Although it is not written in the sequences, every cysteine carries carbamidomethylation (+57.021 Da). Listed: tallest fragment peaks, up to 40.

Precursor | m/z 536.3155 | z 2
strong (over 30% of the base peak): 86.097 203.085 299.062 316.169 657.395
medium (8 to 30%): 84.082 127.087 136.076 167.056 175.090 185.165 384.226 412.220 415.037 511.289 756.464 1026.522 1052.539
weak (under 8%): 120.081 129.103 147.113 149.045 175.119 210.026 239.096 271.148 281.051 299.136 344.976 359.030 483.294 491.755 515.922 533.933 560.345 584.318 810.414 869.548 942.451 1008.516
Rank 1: AMIVPGSGLVK [0.99]
Chemical formula: C48H86N12O13S
Theoretical neutral mass: 1070.6158 Da
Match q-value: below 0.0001
Observed mass: 1070.616 Da
Order not fixed by the main ion series: A1-M2, G6-V10
Assignments: {"imm. K-NH3": 84.082, "imm. L/I": 86.097, "y1-H2O": 129.103, "y1": 147.113, "a2": 175.090, "b2": 203.085, "int. PGSG": 299.136, "b3": 316.169, "int. PGSGL": 412.220, "int. PGSGLV": 511.289, "y6": 560.345, "y7": 657.395, "y8": 756.464, "y9": 869.548}

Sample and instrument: The sample is from Verticillium dahliae JR2. The sample: strain: JR2; material: mycelium; medium: potato dextrose medium; time: 72 h growth; extract: GFP-Trap affinity pull-down. The proteins were cleaved with trypsin. Spectra from Q Exactive HF. Fragment peaks have been charge-reduced to 1+ wherever their charge could be determined.